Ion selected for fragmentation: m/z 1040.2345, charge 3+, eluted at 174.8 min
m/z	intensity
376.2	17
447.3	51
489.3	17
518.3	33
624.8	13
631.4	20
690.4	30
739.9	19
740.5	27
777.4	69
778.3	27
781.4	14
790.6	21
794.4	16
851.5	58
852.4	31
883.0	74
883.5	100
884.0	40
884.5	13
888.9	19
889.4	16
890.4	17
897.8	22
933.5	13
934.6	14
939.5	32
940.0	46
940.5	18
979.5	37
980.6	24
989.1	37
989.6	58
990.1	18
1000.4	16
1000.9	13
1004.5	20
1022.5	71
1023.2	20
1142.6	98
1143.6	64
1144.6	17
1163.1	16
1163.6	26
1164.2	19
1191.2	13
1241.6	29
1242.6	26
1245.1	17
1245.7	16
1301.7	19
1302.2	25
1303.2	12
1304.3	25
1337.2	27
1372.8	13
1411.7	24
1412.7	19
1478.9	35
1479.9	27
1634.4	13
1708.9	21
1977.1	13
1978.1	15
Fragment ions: {"y3+ or b1+": 376.2, "y4+": 447.3, "b2+": 489.3, "y5+": 518.3, "y6+": 631.4, "y7-NH3+": 777.4, "y7-NH3+ isotope": 778.3, "b12++": 790.6, "y7+": 794.4, "y8+": 851.5, "y8+ isotope": 852.4, "b14++": 883.5, "b6+": 933.5, "b15++": 940.0, "y9+": 979.5, "y9+ isotope": 980.6, "b16++": 989.1, "y18++": 1000.4, "y10+": 1142.6, "y10+ isotope": 1143.6, "b19++": 1163.6, "y11+": 1241.6, "y11+ isotope": 1242.6, "b20++": 1245.1, "b21++": 1301.7, "b22++": 1337.2, "y13+": 1411.7, "y13+ isotope": 1412.7, "b11+": 1478.9, "b11+ isotope": 1479.9, "b16+": 1977.1, "b16+ isotope": 1978.1}
ID: (+304.21)-ALPFSLVSM(+15.99)LVTQGLVYQGYLAANSR 0.99
Modified residues: a TMTpro tag on the N-terminus and oxidation on M9
Molecular formula: C136[13C]7H229N33[15N]2O40S
Precursor mass error: -1.3 ppm
Explained intensity: 59%
Cleavages seen: 15 of 25
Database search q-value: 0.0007
Neutral mass: 3117.682 Da
Residues the ladder does not order: A1-L2, P3-L6, V7-S8, M9-V11, A23-R26

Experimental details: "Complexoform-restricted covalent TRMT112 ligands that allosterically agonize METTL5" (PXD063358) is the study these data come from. The sample was obtained from Homo sapiens. The sample: strain: Ramos; material: cells; extract: streptavidin enrichment of probe-labelled proteins (protein-directed ABPP); method: TMT multiplex, MS3, Orbitrap; multiplexed conditions: DMSO or competitors FWG-1A, FWG-1B, FWG-2A, FWG-2B (50 µM, 3 h) followed by alkyne probes FWG-3A, FWG-3B, FWG-4A, FWG-4B (10 µM, 1 h); fraction: 06. Digested with trypsin. Acquired with CID fragmentation. MS2 resolution: low (0.5 m/z tolerance).